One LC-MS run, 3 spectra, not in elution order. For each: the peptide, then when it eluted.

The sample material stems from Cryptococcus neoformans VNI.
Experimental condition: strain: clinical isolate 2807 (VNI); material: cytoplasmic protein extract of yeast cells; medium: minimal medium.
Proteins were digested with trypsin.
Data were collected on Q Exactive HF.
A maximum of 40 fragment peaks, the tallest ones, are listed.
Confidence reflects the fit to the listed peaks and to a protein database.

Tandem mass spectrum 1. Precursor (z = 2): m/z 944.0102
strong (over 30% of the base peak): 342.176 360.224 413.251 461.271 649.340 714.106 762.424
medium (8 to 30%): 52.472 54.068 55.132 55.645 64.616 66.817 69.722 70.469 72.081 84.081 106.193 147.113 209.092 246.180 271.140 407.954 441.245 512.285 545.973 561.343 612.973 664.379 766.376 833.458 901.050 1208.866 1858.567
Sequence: GVNAVAHLASPFYVTNVK (confidence 0.99)
Fragment assignments: [(147.11, "y1"), (246.18, "y2"), (360.22, "y3"), (461.27, "y4"), (271.14, "b3"), (342.18, "b4"), (441.25, "b5"), (512.29, "b6"), (649.34, "b7"), (762.42, "b8"), (833.46, "b9"), (413.25, "a5"), (72.08, "immonium V"), (84.08, "immonium K-NH3")]
RT: 84.8 min

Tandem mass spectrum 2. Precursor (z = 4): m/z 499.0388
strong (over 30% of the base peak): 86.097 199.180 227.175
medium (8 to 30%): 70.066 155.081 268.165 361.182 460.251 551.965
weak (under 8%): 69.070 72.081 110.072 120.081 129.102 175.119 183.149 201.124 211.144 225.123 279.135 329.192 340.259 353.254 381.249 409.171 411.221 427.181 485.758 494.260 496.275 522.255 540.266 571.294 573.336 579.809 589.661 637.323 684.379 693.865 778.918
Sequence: ILLPGLIDTHVHLNQPGR (confidence 0.99)
Fragment assignments: [(175.12, "y1"), (329.19, "y3"), (571.29, "y5"), (684.38, "y6"), (411.22, "y7^2+"), (579.81, "y10^2+"), (637.32, "y11^2+"), (693.87, "y12^2+"), (778.92, "y14^2+"), (551.97, "y15^3+"), (589.66, "y16^3+"), (227.18, "b2"), (340.26, "b3"), (199.18, "a2"), (155.08, "int PG"), (183.15, "int LP-CO"), (211.14, "int LP"), (268.17, "int LPG"), (381.25, "int LLPG"), (496.28, "int PGLID"), (70.07, "immonium P"), (72.08, "immonium V"), (86.10, "immonium L/I"), (110.07, "immonium H")]
RT: 89.7 min

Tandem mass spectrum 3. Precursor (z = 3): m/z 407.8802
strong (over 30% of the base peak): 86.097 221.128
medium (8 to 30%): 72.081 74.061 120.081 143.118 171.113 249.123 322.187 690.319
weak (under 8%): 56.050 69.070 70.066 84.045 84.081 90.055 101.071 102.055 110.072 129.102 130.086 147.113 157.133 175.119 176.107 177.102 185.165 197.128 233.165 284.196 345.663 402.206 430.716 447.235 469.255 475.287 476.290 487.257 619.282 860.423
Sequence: TFIGIAGDHYK (confidence 0.99)
Fragment assignments: [(147.11, "y1"), (74.06, "y1^2+"), (447.24, "y3"), (619.28, "y5"), (690.32, "y6"), (345.66, "y6^2+"), (402.21, "y7^2+"), (860.42, "y8"), (430.72, "y8^2+"), (487.26, "y9^2+"), (249.12, "b2"), (129.10, "y1-H2O"), (130.09, "y1-NH3"), (221.13, "a2"), (143.12, "int IG-CO"), (171.11, "int IG"), (284.20, "int IGI"), (84.08, "immonium K-NH3"), (86.10, "immonium L/I"), (110.07, "immonium H"), (120.08, "immonium F")]
RT: 54.0 min